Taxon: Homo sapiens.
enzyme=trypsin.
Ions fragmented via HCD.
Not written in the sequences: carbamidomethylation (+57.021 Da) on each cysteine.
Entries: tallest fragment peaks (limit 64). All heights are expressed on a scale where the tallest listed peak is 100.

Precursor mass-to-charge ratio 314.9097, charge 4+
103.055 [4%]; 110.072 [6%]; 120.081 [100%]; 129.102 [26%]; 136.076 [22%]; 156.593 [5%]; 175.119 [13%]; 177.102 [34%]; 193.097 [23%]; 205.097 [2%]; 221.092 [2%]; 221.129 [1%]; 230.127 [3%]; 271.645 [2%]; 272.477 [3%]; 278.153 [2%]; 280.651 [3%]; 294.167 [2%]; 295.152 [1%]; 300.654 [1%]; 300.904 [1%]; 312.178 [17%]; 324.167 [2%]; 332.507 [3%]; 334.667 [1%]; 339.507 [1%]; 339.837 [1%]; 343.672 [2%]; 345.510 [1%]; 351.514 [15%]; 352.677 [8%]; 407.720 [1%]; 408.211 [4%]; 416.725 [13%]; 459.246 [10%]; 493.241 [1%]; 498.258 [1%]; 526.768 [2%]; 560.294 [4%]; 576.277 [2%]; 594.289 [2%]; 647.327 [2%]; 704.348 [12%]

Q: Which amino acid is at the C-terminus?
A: Arginine (R).

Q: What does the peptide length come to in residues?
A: 11 residues long.

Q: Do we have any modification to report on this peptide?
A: Nope.

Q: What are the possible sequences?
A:
1. GFGYKGSTFHR - firm

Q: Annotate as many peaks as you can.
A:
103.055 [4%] [n/a]; 110.072 [6%] [immonium H]; 120.081 [100%] [immonium F]; 129.102 [26%] [n/a]; 136.076 [22%] [immonium Y]; 156.593 [5%] [y2++]; 175.119 [13%] [y1]; 177.102 [34%] [a2]; 193.097 [23%] [GY-CO internal]; 205.097 [2%] [b2]; 221.092 [2%] [GY internal]; 221.129 [1%] [n/a]; 230.127 [3%] [y3++]; 271.645 [2%] [y4-H2O++]; 272.477 [3%] [n/a]; 278.153 [2%] [y7+++]; 280.651 [3%] [y4++]; 294.167 [2%] [y2-H2O]; 295.152 [1%] [y2-NH3]; 300.654 [1%] [y10++++]; 300.904 [1%] [y10++++ 13C]; 312.178 [17%] [y2]; 324.167 [2%] [y5++]; 332.507 [3%] [y8+++]; 334.667 [1%] [n/a]; 339.507 [1%] [n/a]; 339.837 [1%] [n/a]; 343.672 [2%] [y6-H2O++]; 345.510 [1%] [n/a]; 351.514 [15%] [y9+++]; 352.677 [8%] [y6++]; 407.720 [1%] [y7-H2O++]; 408.211 [4%] [y7-NH3++]; 416.725 [13%] [y7++]; 459.246 [10%] [y3]; 493.241 [1%] [n/a]; 498.258 [1%] [y8++]; 526.768 [2%] [y9++]; 560.294 [4%] [y4]; 576.277 [2%] [n/a]; 594.289 [2%] [n/a]; 647.327 [2%] [y5]; 704.348 [12%] [y6]